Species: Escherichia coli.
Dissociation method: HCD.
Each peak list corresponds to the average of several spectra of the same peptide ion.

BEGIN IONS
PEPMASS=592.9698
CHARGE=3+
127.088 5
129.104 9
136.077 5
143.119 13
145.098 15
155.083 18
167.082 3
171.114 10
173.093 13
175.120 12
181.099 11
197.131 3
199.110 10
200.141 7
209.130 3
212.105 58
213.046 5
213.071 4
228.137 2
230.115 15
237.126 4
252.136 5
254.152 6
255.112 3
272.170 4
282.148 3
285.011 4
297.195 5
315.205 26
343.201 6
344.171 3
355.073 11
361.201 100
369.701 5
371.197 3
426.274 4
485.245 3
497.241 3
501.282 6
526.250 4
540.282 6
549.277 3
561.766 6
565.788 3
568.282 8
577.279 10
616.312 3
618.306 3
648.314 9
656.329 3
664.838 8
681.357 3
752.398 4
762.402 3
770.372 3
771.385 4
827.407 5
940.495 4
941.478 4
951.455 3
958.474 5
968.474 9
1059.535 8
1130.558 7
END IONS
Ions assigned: y1 at 175.120, y2 at 361.201, y4 at 577.279, y5 at 648.314, b2 at 173.093, b3 at 230.115, b4 at 343.201, y2-NH3 at 344.171, y8-CH4SO at 958.474, y9-CH4SO at 1059.535, b2-H2O at 155.083, b3-H2O at 212.105, a2 at 145.098, a4 at 315.205, internal GL-CO at 143.119, internal GL at 171.114, internal PT-H2O at 181.099, internal PT at 199.110
Peptide: ATGLPTA[+42.0470]TNM[+15.9949]IATDWR - high
Modified residues: trimethylation on A7 and oxidation on M10
Backbone bonds with an ion: 7 of 15
Source protein: Glucarate dehydratase (gudD, P0AES2)
Position in protein: 281-296
Protein's organism: Escherichia coli